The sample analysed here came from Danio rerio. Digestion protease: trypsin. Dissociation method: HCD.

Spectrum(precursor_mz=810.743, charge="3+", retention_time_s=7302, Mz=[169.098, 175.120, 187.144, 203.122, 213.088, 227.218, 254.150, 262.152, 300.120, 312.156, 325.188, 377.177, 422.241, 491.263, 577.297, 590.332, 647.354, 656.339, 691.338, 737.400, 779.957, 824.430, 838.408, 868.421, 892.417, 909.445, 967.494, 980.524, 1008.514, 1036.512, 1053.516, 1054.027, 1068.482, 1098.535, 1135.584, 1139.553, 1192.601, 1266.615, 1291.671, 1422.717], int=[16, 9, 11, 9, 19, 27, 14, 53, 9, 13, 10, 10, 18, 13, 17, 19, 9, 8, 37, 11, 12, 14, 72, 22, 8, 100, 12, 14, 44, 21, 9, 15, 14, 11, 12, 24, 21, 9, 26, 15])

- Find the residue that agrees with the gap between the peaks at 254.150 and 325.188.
  That is a gap of 71.038, so it matches alanine (A) (residue mass 71.037).

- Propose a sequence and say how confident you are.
  GVPAPPGAVFSPDVMVAFNSLDSR - 99%

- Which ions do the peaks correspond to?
  169.098 is PA internal, 175.120 is y1, 213.088 is PD internal, 254.150 is b3, 262.152 is y2, 300.120 is SPD internal, 312.156 is PDV internal, 325.188 is b4, 377.177 is y3, 422.241 is b5, 491.263 is PAPPGA internal, 577.297 is y5, 647.354 is b8, 691.338 is y6, 838.408 is y7, 892.417 is y8-NH3, 909.445 is y8, 980.524 is b11, 1008.514 is y9, 1053.516 is y20^2, 1054.027 is y20^2 iso1, 1139.553 is y10, 1192.601 is b13, 1291.671 is b14, 1422.717 is b15

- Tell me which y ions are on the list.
  y1, y2, y3, y5, y6, y7, y8, y9, y10 and y20.